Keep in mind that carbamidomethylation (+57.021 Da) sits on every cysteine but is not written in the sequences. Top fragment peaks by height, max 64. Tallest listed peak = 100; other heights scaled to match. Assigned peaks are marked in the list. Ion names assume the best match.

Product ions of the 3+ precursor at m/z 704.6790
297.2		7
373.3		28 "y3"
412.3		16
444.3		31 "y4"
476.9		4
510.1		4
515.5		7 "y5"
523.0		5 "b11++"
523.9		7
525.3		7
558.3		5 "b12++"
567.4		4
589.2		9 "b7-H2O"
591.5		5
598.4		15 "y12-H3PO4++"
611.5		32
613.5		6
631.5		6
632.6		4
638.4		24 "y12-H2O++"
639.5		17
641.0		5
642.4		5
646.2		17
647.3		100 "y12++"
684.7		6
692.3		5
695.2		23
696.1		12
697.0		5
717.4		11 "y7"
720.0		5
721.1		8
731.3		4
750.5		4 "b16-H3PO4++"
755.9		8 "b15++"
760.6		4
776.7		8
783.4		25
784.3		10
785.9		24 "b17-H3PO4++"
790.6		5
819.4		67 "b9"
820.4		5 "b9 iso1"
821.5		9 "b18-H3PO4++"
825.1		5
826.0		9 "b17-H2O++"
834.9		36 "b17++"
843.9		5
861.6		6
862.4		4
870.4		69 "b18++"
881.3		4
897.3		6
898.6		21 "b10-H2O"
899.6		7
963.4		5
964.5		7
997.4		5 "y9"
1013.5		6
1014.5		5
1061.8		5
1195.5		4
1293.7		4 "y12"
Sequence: HGLQGGGLVPQAS[+79.9663]LDSAAPTR, very likely
PTMs: phosphorylation on S13 | Mass error: -0.4 ppm | Intensity explained: 60% | Cleavages seen: 8 of 20 | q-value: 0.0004 | Order taken from the database: H1-V9, P10-Q11, S13-L14, P19-R21

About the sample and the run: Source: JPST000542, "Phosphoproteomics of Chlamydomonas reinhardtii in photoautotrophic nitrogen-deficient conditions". Conditions of this sample: organism: Chlamydomonas reinhardtii; material: cells; genotype: tar1-1 mutant; medium: photoautotrophic, nitrogen-deficient, air with 5% CO2. Protease used: trypsin. Source instrument: LTQ Orbitrap. Fragment tolerance: 0.5 m/z.